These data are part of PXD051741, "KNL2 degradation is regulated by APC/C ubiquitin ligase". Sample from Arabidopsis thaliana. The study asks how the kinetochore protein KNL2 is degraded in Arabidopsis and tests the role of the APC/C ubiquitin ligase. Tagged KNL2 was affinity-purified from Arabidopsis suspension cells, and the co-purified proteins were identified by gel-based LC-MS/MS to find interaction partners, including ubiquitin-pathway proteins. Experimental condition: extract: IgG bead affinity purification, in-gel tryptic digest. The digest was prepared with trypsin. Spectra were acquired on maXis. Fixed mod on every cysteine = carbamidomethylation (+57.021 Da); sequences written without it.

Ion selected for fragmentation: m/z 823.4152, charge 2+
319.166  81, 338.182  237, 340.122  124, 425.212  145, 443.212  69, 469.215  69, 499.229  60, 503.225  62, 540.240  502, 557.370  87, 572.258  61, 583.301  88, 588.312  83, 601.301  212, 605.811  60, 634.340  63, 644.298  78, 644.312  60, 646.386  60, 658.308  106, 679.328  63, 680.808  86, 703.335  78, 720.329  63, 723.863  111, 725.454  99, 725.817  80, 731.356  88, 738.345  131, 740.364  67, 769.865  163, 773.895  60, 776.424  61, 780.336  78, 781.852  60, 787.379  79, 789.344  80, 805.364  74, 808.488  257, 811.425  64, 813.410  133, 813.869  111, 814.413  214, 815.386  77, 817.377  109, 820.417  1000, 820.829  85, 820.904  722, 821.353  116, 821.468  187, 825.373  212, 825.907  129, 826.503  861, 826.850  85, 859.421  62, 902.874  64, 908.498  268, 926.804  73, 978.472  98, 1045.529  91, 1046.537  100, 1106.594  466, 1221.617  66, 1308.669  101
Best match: SIHSDPTPPLPGNASR
Chance of being right: 0.90
Modified residues: none; Calculated mass: 1644.8220 Da; Explained intensity: 30%; Backbone bonds with an ion: 5 of 15; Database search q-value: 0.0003; Measured neutral mass: 1644.816 Da
Interpreted peaks: 338.182 is b3, 340.122 is int(HSD), 425.212 is b4, 540.240 is b5, 583.301 is y6-H2O, 601.301 is y6, 720.329 is b7-H2O, 738.345 is b7, 814.413 is precursor-H2O(2+), 817.377 is b8-H2O, 908.498 is y9, 1045.529 is b10, 1046.537 is b10 13C, 1106.594 is y11, 1221.617 is y12, 1308.669 is y13